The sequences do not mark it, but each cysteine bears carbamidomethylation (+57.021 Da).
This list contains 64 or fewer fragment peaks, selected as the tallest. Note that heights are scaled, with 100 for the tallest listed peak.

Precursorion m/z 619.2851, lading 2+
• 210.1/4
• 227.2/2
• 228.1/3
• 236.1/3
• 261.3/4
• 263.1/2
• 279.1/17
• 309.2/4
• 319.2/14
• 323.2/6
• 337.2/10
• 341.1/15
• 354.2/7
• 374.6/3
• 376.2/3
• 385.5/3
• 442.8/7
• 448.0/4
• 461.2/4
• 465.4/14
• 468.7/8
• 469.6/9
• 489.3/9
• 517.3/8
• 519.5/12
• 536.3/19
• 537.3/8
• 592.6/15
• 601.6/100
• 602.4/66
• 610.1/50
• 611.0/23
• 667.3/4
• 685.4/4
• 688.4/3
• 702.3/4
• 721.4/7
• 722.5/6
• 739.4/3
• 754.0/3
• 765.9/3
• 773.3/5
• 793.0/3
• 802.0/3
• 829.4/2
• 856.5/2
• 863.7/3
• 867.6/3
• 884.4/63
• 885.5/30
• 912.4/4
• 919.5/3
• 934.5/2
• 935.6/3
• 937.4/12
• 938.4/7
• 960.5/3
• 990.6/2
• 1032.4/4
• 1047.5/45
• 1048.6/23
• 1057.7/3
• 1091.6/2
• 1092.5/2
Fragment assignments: 261.3 y2; 354.2 b2; 442.8 y8^2; 465.4 y4; 489.3 a3; 517.3 b3; 536.3 y5; 537.3 y5 iso1; 610.1 precursor-H2O^2; 685.4 b5-NH3; 702.3 b5; 721.4 y7; 773.3 b6; 884.4 y8; 885.5 y8 iso1; 960.5 b8-NH3; 1047.5 y9; 1048.6 y9 iso1
Peptide call: W[Trp->Kynurenin]YYNAAGFNK (high)
Mods: oxidation to kynurenine on W1
Calculated monoisotopic mass: 1236.5564 Da
Error: -0.6 ppm
Bonds covered: 6 of 9
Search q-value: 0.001
Precursor neutral mass: 1236.556 Da
Residues whose order the peaks leave open: N4-A5, G7-F8, N9-K10

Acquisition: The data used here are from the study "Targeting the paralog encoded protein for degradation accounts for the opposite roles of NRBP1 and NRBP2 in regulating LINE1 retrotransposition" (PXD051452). The material is from Homo sapiens. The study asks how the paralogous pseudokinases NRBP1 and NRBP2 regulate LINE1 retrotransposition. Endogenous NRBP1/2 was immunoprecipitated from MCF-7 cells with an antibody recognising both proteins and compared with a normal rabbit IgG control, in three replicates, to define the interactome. Conditions of this sample: strain: MCF-7; material: cells; extract: immunoprecipitate, in-gel trypsin digest. Digestion of the proteins employed trypsin. Fragment m/z values are accurate only to about 0.5.